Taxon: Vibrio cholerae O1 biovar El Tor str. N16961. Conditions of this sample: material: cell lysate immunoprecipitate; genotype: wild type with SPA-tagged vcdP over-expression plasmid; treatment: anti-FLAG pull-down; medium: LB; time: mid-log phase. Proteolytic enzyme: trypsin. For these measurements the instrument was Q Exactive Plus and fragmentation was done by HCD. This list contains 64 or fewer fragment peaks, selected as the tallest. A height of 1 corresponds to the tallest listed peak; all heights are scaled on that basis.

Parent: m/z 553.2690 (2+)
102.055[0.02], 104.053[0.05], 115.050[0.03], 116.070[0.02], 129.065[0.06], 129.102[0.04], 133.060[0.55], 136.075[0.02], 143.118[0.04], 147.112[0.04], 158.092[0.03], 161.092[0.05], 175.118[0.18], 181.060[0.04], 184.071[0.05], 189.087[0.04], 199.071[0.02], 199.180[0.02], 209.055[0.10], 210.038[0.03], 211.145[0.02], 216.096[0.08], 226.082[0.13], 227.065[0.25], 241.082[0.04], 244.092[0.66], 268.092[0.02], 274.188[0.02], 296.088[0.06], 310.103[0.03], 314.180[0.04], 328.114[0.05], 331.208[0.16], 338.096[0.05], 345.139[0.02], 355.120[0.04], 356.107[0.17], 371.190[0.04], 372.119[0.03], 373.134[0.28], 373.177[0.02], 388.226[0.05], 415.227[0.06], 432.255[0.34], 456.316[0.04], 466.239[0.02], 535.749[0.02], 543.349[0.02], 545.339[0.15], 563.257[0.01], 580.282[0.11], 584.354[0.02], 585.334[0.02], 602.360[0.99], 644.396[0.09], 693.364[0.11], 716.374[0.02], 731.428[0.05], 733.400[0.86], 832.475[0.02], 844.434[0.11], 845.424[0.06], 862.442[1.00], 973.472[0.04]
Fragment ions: 175.118 (y1); 274.188 (y2); 331.208 (y3); 432.255 (y4); 545.339 (y5); 602.360 (y6); 733.400 (y7); 862.442 (y8); 244.092 (b2); 373.134 (b3); 158.092 (y1-NH3); 314.180 (y3-NH3); 415.227 (y4-NH3); 584.354 (y6-H2O); 585.334 (y6-NH3); 716.374 (y7-NH3); 844.434 (y8-H2O); 845.424 (y8-NH3); 973.472 (y9-NH3); 226.082 (b2-H2O); 227.065 (b2-NH3); 355.120 (b3-H2O); 356.107 (b3-NH3); 216.096 (a2); 345.139 (a3); 102.055 (immonium E); 104.053 (immonium M)
Peptide call: DQEMGLTGVR (secure, 99%)
Mods: none
Elemental formula: C44H76N14O17S
Theoretical neutral mass: 1104.5234 Da
Explained intensity: 74%
Bonds covered: 8 of 9
Protein match: Elongation factor G 2 (fusA2, Q9KPM5)
Organism: Vibrio cholerae
Residues whose order the peaks leave open: D1-Q2